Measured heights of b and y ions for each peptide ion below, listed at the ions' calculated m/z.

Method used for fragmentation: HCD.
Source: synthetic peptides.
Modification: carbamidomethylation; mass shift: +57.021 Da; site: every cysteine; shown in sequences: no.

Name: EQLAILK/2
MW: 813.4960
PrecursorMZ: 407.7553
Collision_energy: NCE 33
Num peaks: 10
147.113 64 y1
258.108 9 b2
260.197 100 y2
279.205 1 y5++
371.193 3 b3
373.281 35 y3
442.230 2 b4
444.318 63 y4
557.402 48 y5
685.461 1 y6

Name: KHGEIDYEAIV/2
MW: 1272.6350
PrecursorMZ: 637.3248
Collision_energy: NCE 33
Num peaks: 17
118.086 17 y1
231.170 36 y2
266.161 13 b2
302.207 1 y3
323.183 2 b3
340.672 4 b6++
422.203 15 b7++
452.225 8 b4
486.725 46 b8++
522.243 54 b9++
565.309 12 b5
578.785 7 b10++
680.336 23 b6
843.400 15 b7
972.442 32 b8
1043.479 100 b9
1156.563 7 b10

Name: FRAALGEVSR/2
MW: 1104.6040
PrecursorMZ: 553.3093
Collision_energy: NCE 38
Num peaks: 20
175.119 54 y1
262.151 12 y2
304.177 20 b2
308.682 1 b6++
361.219 29 y3
373.203 2 b7++
375.214 3 b3
446.251 6 b4
466.253 2 b9++
479.775 11 y9++
490.262 5 y4
547.283 40 y5
559.335 10 b5
616.357 16 b6
660.367 28 y6
731.405 38 y7
745.399 84 b7
802.442 100 y8
844.468 15 b8
931.500 10 b9

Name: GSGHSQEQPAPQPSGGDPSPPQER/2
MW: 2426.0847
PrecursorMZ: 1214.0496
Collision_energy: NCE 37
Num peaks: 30
175.119 6 y1
304.162 1 y2
339.141 11 b4
426.173 9 b5
432.220 1 y3
529.273 3 y4
554.232 7 b6
612.286 1 y12++
626.326 18 y5
651.297 1 b13++
683.274 12 b7
713.358 1 y6
808.887 1 y16++
810.410 100 y7
908.386 3 b9
925.437 1 y8
979.423 7 b10
982.459 1 y9
1039.480 2 y10
1076.476 1 b11
1126.512 1 y11
1204.534 3 b12
1223.565 12 y12
1351.624 1 y13
1448.676 11 y14
1502.662 1 b16
1519.714 2 y15
1616.766 12 y16
1744.825 1 y17
1873.868 1 y18

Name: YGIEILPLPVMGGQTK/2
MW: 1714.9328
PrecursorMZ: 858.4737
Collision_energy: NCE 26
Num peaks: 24
147.113 1 y1
221.092 2 b2
248.160 1 y2
334.176 6 b3
376.219 1 y3
409.215 1 y8++
433.241 1 y4
463.219 18 b4
490.262 2 y5
514.284 2 y10++
570.826 2 y11++
576.303 24 b5
621.302 3 y6
689.387 14 b6
720.371 1 y7
786.440 2 b7
817.424 16 y8
899.524 2 b8
930.508 2 y9
1027.560 100 y10
1095.645 1 b10
1140.645 25 y11
1253.729 6 y12
1382.771 3 y13

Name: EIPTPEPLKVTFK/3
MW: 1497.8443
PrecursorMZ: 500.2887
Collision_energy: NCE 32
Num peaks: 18
147.113 7 y1
243.134 14 b2
294.181 5 y2
311.700 2 y5++
395.229 7 y3
416.768 31 y7++
481.289 3 y8++
494.297 9 y4
529.816 100 y9++
538.287 1 b5
580.340 32 y10++
622.392 9 y5
628.866 15 y11++
735.476 3 y6
832.529 67 y7
961.572 6 y8
1058.625 33 y9
1159.672 2 y10

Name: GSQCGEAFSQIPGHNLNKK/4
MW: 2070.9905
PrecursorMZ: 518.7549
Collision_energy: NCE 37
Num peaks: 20
145.061 7 b2
147.113 24 y1
273.119 4 b3
275.208 8 y2
377.222 13 y6++
389.251 3 y3
405.733 10 y7++
433.150 4 b4
454.259 83 y8++
502.335 4 y4
510.801 16 y9++
616.378 13 y5
618.346 15 y11++
619.214 10 b6
690.251 11 b7
691.881 8 y12++
753.437 8 y6
810.458 14 y7
907.511 100 y8
1020.595 10 y9

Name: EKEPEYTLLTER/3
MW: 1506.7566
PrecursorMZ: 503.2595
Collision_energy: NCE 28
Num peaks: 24
175.119 8 y1
203.108 1 y3++
258.145 2 b2
259.650 5 y4++
304.162 6 y2
307.145 1 b5++
316.192 4 y5++
366.716 2 y6++
387.187 4 b3
388.677 1 b6++
405.209 63 y3
448.248 1 y7++
484.240 2 b4
495.743 2 b8++
518.293 100 y4
552.285 4 b9++
561.295 1 y9++
613.283 8 b5
631.377 45 y5
732.425 22 y6
776.346 8 b6
877.394 12 b7
895.488 4 y7
990.478 6 b8